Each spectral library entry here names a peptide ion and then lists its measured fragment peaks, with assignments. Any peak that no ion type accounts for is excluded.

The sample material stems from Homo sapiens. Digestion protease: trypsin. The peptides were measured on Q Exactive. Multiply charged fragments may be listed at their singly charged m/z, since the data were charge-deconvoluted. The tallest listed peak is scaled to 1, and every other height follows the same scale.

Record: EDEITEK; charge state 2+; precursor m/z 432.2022
147.113	0.52 y1
203.102	0.40 int TE-CO
217.081	0.06 a2
227.066	0.28 b2-H2O
231.097	0.20 int TE
245.077	0.08 b2
258.145	0.25 y2-H2O
276.156	0.18 y2
356.109	0.09 b3-H2O
377.203	1.00 y3
490.284	0.10 y4
601.315	0.22 y5-H2O
ID confidence: 0.99

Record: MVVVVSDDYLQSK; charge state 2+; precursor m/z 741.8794
147.111	0.03 y1
171.148	0.10 int VV-CO
199.143	0.18 int VV
203.120	0.77 a2
216.133	0.03 y2-H2O
231.115	0.85 b2
234.144	0.06 y2
298.212	0.10 int VVV
330.183	0.78 b3
345.172	0.06 y3-NH3
362.199	0.07 y3
401.254	0.08 a4
429.251	0.25 b4
475.287	0.08 y4
528.315	0.05 b5
638.346	0.07 y5
753.368	0.08 y6
868.403	0.08 y7
955.430	1.00 y8
1054.494	0.88 y9
1153.569	0.75 y10
1252.647	0.60 y11
ID confidence: 0.99

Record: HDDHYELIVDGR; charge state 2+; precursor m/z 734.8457
158.091	0.02 y1-NH3
175.118	0.03 y1
232.140	0.27 y2
253.092	0.14 b2
350.109	0.04 b3-H2O
368.120	0.11 b3
477.183	0.02 a4
505.181	0.02 b4
666.316	0.04 y11^2+
672.404	0.04 y6
725.839	0.10 prec-H2O^2+
801.445	0.03 y7
910.369	0.11 b7
964.505	0.17 y8
1101.570	0.08 y9
1216.601	0.09 y10
1237.544	0.08 b10
1331.609	0.07 y11
1468.672	1.00 prec
ID confidence: 0.99

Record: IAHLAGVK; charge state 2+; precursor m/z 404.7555
147.112	0.17 y1
157.133	0.12 a2
181.107	0.02 int AH-CO
185.127	0.07 b2
209.103	0.10 int AH
223.154	0.07 int HL-CO
242.148	0.04 int LAG
244.165	0.01 y5^2+
251.149	0.11 int HL
303.202	0.06 y3
304.176	0.05 b3-H2O
322.186	0.25 b3
341.217	0.01 int LAGV
374.239	0.22 y4
379.207	0.05 int HLAG
393.224	0.03 int AHLA
395.744	0.01 prec-H2O^2+
407.276	0.01 a4
435.272	0.01 b4
487.322	0.31 y5
506.306	0.02 b5
563.332	0.09 b6
624.380	1.00 y6
695.418	0.69 y7
808.504	0.24 prec
ID confidence: 0.99